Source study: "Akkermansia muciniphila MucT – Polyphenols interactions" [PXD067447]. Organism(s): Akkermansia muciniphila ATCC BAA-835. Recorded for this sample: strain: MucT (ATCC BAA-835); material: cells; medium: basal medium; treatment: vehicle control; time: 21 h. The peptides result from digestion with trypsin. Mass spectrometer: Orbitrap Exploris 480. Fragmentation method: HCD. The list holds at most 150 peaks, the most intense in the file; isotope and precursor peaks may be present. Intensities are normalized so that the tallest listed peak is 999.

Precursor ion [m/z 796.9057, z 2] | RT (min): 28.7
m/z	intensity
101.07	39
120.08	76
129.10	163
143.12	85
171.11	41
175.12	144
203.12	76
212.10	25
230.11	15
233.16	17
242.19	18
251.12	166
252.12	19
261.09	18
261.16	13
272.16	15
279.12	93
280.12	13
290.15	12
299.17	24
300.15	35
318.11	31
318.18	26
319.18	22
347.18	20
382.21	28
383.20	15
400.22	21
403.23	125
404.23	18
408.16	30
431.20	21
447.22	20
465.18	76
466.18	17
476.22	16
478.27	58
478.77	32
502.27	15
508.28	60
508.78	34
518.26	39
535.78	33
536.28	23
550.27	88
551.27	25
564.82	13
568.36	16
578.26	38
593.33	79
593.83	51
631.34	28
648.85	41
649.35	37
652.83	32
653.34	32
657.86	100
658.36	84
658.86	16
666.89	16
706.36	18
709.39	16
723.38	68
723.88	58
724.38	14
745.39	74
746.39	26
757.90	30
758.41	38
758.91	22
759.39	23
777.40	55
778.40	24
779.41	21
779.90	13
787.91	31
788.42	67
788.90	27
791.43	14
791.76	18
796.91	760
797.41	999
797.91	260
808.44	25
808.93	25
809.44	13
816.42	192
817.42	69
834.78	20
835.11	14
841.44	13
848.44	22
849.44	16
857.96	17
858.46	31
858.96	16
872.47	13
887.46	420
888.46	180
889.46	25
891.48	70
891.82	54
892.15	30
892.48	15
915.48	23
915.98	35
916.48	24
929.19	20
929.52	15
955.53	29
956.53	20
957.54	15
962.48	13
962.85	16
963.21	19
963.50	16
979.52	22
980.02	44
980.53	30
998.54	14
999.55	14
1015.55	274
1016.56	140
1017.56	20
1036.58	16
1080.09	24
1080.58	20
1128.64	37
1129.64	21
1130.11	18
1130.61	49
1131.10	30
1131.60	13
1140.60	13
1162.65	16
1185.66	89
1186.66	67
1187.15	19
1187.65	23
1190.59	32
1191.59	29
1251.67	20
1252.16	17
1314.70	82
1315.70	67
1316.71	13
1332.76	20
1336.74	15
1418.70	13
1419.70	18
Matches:
  FMEGLKAANIDLDR (confidence 99%)
PTMs: none
Calculated monoisotopic mass: 1591.8028 Da
Error: -3.8 ppm
Matched intensity: 74%
Fragment ions:
m/z 175.12: y1+
m/z 290.15: y2+
m/z 403.23: y3+
m/z 518.26: y4+
m/z 631.34: y5+
m/z 745.39: y6+
m/z 816.42: y7+
m/z 887.46: y8+
m/z 1015.55: y9+
m/z 508.28: y9++
m/z 1128.64: y10+
m/z 564.82: y10++
m/z 1185.66: y11+
m/z 593.33: y11++
m/z 1314.70: y12+
m/z 657.86: y12++
m/z 723.38: y13++
m/z 279.12: b2+
m/z 408.16: b3+
m/z 465.18: b4+
m/z 578.26: b5+
m/z 706.36: b6+
m/z 777.40: b7+
m/z 848.44: b8+
m/z 962.48: b9+
m/z 1190.59: b11+
m/z 1418.70: b13+
m/z 648.85: y12-H2O++
m/z 759.39: b7-H2O+
m/z 251.12: a2+
m/z 550.27: a5+
m/z 796.91: precursor++
m/z 143.12: internal GL-CO
m/z 171.11: internal GL
m/z 242.19: internal LK
m/z 261.09: internal ME
m/z 299.17: internal ANI
m/z 300.15: internal EGL
m/z 318.11: internal MEG
m/z 431.20: internal MEGL
m/z 120.08: imm F
m/z 252.12: a2+ iso1
m/z 280.12: b2+ iso1
m/z 404.23: y3+ iso1
m/z 466.18: b4+ iso1
m/z 508.78: y9++ iso1
m/z 551.27: a5+ iso1
m/z 593.83: y11++ iso1
m/z 649.35: y12-H2O++ iso1
m/z 658.36: y12++ iso1
m/z 658.86: y12++ iso2
m/z 723.88: y13++ iso1
m/z 724.38: y13++ iso2
m/z 746.39: y6+ iso1
m/z 778.40: b7+ iso1
m/z 797.41: precursor++ iso1
m/z 797.91: precursor++ iso2
m/z 817.42: y7+ iso1
m/z 849.44: b8+ iso1
m/z 888.46: y8+ iso1
m/z 889.46: y8+ iso2
m/z 1016.56: y9+ iso1
m/z 1017.56: y9+ iso2
m/z 1129.64: y10+ iso1
m/z 1186.66: y11+ iso1
m/z 1187.65: y11+ iso2
m/z 1191.59: b11+ iso1
m/z 1315.70: y12+ iso1
m/z 1316.71: y12+ iso2
m/z 1419.70: b13+ iso1